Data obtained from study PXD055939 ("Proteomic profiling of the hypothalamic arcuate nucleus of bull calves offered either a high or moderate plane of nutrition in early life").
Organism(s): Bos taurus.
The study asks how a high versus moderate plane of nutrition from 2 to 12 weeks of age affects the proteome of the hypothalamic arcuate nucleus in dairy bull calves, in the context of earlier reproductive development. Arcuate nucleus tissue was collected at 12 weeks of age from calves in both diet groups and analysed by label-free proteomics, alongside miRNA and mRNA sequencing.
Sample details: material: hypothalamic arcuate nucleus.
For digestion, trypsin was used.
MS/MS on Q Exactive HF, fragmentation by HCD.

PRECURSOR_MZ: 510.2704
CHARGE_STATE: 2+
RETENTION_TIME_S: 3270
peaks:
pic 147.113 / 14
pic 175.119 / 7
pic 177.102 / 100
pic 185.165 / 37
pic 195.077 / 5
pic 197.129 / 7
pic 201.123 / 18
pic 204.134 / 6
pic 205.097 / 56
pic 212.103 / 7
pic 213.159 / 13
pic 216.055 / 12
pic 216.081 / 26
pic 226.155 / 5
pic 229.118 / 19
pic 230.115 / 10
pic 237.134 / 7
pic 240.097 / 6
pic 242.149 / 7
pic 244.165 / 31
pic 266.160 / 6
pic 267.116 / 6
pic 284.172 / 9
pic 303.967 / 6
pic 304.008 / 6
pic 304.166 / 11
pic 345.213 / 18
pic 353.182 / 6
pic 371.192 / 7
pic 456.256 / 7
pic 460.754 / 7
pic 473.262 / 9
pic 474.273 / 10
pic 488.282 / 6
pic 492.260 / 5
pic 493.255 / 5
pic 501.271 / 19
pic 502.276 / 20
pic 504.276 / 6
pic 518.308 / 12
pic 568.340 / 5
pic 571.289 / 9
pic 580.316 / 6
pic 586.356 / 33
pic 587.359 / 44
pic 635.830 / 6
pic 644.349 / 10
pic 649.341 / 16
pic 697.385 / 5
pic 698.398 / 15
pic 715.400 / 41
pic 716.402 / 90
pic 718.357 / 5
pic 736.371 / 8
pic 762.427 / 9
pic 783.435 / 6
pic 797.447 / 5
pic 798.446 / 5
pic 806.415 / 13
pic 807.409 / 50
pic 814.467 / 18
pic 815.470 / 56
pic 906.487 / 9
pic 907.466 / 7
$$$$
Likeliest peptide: QELFAFHK, 0.90
PTMs: none
Formula: C49H70N12O12
Precursor mass error: +2.6 ppm
Share of listed intensity explained: 14%
Backbone bonds with an ion: 5 of 7
Source protein: Lethal(2) giant larvae protein homolog 1 (LLGL1, Q8MKF0)
Position in protein: 20-27
Order not fixed by the main ion series: Q1-E2, A5-F6
Ions assigned: 147.113 is y(1), 230.115 is a(2), 240.097 is b(2)-H2O, 266.160 is y(2)-H2O, 284.172 is y(2), 353.182 is b(3)-H2O, 371.192 is b(3), 501.271 is prec-H2O++, 502.276 is y(4), 571.289 is b(5)-H2O, 649.341 is y(5), 718.357 is b(6)-H2O, 736.371 is b(6), 762.427 is y(6)
Likely also present: GFVEIQTPK/2 at m/z 509.78, with 205.097 is b(2), 244.165 is y(2), 304.166 is b(3), 345.213 is y(3), 586.356 is y(5), 715.400 is y(6), 814.467 is y(7)